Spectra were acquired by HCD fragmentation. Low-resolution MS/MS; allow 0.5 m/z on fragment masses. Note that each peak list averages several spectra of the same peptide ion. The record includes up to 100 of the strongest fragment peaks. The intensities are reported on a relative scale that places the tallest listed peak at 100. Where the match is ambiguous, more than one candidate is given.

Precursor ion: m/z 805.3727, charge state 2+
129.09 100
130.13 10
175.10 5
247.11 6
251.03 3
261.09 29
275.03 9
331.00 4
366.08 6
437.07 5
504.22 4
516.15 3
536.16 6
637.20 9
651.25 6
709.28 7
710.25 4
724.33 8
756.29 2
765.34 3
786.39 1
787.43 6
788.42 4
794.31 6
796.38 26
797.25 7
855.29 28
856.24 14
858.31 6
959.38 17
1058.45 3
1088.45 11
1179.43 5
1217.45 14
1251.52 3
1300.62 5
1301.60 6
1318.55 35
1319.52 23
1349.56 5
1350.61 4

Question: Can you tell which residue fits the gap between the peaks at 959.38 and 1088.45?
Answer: Observed difference: 129.07. Matching residue: glutamate (E). Residue mass: 129.04.

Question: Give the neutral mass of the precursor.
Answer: Multiplying (m/z − 1.00728) by 2 gives a neutral mass of 1608.731 Da.

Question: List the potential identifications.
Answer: YKTEEYSYDAVNK
Match confidence: 99%

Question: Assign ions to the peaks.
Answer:
mz,ion
129.09,y1-H2O
261.09,y2
275.03,b2-NH3
504.22,b4-H2O
651.25,b5
709.28,y6
710.25,y6 M+1
724.33,y12²⁺
786.39,a6
959.38,y8
1088.45,y9
1179.43,b9
1217.45,y10
1300.62,y11-H2O
1301.60,y11-NH3
1318.55,y11
1319.52,y11 M+1
1349.56,b11
1350.61,b11 M+1

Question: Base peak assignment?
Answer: The signal at m/z 129.09 corresponds to y1-H2O, namely the last residue (K), charge 1+ after loss of water.